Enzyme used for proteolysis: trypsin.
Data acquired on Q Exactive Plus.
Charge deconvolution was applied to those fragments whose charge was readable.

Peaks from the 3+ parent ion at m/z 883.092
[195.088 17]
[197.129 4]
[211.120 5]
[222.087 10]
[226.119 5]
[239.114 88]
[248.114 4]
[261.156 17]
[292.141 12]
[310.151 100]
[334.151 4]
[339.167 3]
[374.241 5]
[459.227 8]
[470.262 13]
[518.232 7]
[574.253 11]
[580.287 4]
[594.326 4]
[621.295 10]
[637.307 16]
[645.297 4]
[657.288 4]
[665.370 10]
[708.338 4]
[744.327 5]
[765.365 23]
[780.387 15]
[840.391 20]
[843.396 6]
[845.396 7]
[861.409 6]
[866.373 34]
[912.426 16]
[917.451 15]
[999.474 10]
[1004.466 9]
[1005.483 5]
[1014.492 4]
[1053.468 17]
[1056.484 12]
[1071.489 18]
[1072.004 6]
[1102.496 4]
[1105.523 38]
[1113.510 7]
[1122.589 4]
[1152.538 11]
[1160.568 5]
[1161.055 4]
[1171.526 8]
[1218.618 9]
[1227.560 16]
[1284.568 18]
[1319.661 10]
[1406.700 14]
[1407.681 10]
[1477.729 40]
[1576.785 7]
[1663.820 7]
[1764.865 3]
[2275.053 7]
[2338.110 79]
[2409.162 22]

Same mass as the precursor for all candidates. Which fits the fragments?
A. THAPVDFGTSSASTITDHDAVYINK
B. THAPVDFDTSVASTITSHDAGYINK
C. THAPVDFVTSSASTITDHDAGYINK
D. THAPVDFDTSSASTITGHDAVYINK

Option B, THAPVDFDTSVASTITSHDAGYINK.

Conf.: high, 99%
Marked peaks: [(261.156, "y2"), (374.241, "y3"), (594.326, "y5"), (665.370, "y6"), (780.387, "y7"), (917.451, "y8"), (459.227, "y8^2"), (1004.466, "y9"), (1105.523, "y10"), (1218.618, "y11"), (1319.661, "y12"), (1406.700, "y13"), (1477.729, "y14"), (1576.785, "y15"), (1663.820, "y16"), (1764.865, "y17"), (2338.110, "y22"), (2409.162, "y23"), (239.114, "b2"), (310.151, "b3"), (621.295, "b6"), (1071.489, "b10"), (1005.483, "y19-17^2"), (1160.568, "y22-18^2"), (1161.055, "y22-17^2"), (292.141, "b3-18"), (1053.468, "b10-18"), (1152.538, "b11-18"), (211.120, "a2"), (197.129, "int. PV"), (574.253, "int. PVDFD")]